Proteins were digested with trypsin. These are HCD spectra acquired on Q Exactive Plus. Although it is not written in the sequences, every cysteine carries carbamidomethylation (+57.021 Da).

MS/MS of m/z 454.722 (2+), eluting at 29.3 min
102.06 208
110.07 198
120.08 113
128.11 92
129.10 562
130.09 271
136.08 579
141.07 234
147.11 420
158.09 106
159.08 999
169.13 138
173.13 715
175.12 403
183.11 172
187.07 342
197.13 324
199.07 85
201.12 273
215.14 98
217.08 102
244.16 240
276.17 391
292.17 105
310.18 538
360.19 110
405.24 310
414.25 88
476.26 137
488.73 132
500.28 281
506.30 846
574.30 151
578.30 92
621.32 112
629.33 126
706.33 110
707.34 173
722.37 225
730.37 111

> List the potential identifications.
DATDPVYK (secure)

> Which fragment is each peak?
y1-H2O = 129.10; y1-NH3 = 130.09; imm(Y) = 136.08; y1 = 147.11; a2 = 159.08; internal PV-CO = 169.13; b2 = 187.07; internal PV = 197.13; internal TD-H2O = 199.07; internal TD = 217.08; y2-H2O = 292.17; y2 = 310.18; internal PVY = 360.19; y4 = 506.30; y5 = 621.32; y6 = 722.37

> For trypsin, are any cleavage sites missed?
The peptide contains none.